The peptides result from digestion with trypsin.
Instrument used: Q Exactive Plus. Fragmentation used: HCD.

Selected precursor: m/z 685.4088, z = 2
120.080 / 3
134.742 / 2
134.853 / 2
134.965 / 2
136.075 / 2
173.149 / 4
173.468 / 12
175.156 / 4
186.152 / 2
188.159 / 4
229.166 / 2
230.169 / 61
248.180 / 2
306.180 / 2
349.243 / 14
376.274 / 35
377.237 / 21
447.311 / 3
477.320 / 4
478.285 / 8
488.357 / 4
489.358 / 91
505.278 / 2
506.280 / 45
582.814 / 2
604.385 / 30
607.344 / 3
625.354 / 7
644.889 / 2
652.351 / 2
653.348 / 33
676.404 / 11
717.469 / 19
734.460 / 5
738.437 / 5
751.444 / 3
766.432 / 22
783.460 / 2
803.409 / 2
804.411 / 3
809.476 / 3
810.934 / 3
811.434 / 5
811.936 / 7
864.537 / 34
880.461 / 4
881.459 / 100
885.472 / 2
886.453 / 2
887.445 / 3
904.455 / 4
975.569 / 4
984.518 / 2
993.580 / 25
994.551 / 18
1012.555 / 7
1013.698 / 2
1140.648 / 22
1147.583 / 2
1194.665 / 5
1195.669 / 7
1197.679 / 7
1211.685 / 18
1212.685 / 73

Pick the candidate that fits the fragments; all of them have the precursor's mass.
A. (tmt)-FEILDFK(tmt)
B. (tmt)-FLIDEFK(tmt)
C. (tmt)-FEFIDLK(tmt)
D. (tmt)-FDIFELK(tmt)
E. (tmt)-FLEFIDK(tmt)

Choice C ((tmt)-FEFIDLK(tmt)). b and y ion matches: 7 for A, 4 for B, 12 for C, 6 for D and 7 for E.

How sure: 0.99
Marked peaks:
| m/z | ion |
|---|---|
| 881.459 | b5 |
| 489.358 | y2 |
| 230.169 | whole tag |
| 506.280 | b2 |
| 376.274 | y1 |
| 864.537 | y5 |
| 653.348 | b3 |
| 604.385 | y3 |
| 993.580 | y6 |
| 766.432 | b4 |
| 377.237 | b1 |
| 717.469 | y4 |
| 994.551 | b6 |
| 349.243 | a1 |
| 676.404 | p-H2O²⁺ |
| 478.285 | a2 |
| 625.354 | a3 |
| 738.437 | a4 |
| 975.569 | y6-H2O |
| 120.080 | immonium F |